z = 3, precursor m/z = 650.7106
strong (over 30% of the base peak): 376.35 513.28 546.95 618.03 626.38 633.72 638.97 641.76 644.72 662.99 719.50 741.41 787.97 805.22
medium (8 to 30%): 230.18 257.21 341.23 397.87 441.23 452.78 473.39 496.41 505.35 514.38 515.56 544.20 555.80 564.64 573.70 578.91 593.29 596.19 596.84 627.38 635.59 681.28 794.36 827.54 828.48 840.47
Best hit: (+229.16)-SINHISQTVDIHK(+229.16)
Estimated confidence: near certain, 99%
Modifications: a TMT 6/10/11-plex tag on the N-terminus and a TMT 6/10/11-plex tag on K13
Mass error: -0.0 ppm
Cleavages seen: 10 of 12
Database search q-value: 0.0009
Measured neutral mass: 1949.110 Da
Fragment ions: 257.21: y2^2+; 341.23: b4^2+; 376.35: y1; 397.87: b5^2+; 441.23: b6^2+; 496.41: b7-18^2+ or y2-17; 505.35: b7^2+; 513.28: y2; 514.38: y2 13C; 544.20: b3; 546.95: b8-18^2+; 555.80: b8^2+; 578.91: y8^2+; 626.38: y3; 627.38: y3 13C; 635.59: y9^2+; 644.72: precursor-18^3+; 662.99: b10^2+; 681.28: b4; 719.50: b11^2+; 741.41: y4; 787.97: b12^2+; 794.36: b5; 840.47: y5

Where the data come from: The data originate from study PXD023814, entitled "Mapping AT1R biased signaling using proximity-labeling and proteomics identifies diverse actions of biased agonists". organism=Homo sapiens. Doxycycline-induced AT1R-APEX cells, biotin-phenol/H2O2 labeling, TCA precipitation, streptavidin enrichment, LysC/trypsin on-bead digestion, SL-TMT labeling and pooling, Sep-Pak C18; Orbitrap Fusion / Fusion Lumos LC-MS/MS. Sample conditions: material: cells (streptavidin-enriched proximity-labeled proteins); genotype: doxycycline-inducible AT1R-APEX overexpression; extract: biotin-streptavidin enrichment; method: TMT multiplexed labeling, Orbitrap. The peptides come from proteins digested with trypsin. Peptide fragmentation: CID. Fragments were measured at unit resolution, so match them within 0.5 m/z.